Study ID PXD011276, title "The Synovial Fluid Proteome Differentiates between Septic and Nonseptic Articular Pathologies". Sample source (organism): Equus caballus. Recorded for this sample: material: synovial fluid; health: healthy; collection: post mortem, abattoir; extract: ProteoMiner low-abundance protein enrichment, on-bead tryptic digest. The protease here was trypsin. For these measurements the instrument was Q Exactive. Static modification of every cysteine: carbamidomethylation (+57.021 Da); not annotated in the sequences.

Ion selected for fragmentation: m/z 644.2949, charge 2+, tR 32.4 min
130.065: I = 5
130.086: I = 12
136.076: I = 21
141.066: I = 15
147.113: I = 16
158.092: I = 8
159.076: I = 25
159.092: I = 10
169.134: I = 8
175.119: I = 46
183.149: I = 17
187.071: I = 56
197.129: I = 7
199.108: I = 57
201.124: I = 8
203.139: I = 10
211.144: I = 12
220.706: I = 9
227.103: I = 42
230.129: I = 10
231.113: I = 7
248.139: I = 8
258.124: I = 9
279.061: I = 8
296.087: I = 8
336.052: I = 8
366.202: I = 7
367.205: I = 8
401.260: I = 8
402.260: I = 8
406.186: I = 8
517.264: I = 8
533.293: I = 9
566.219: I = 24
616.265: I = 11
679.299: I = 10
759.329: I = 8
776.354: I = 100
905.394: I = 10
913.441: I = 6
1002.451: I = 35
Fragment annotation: 776.354 [y6+]; 199.108 [PE-CO internal]; 187.071 [b2+]; 175.119 [y1+]; 227.103 [PE internal]; 1002.451 [y8+]; 159.076 [a2+]; 566.219 [y4+]; 183.149 [PL-CO internal]; 211.144 [PL internal]; 679.299 [y5+]; 905.394 [y7+]; 169.134 [VP-CO internal]; 158.092 [y1-NH3+]; 759.329 [y6-NH3+]; 406.186 [y3+]; 197.129 [VP internal]
Suggested sequence: GEVPEPLCACR (very high, 99%)
Formula: C52H86N16O18S2 | Precursor mass error: +0.4 ppm | Share of listed intensity explained: 67% | Bond coverage: 8 of 10 | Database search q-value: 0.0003 | Protein match: Kazal type serine peptidase inhibitor domain 1 (KAZALD1, A0A9L0RZB1) | Protein positions: 117-127 | Precursor neutral mass: 1286.575 Da | Stretches of unproven order: G1-E2, A9-C10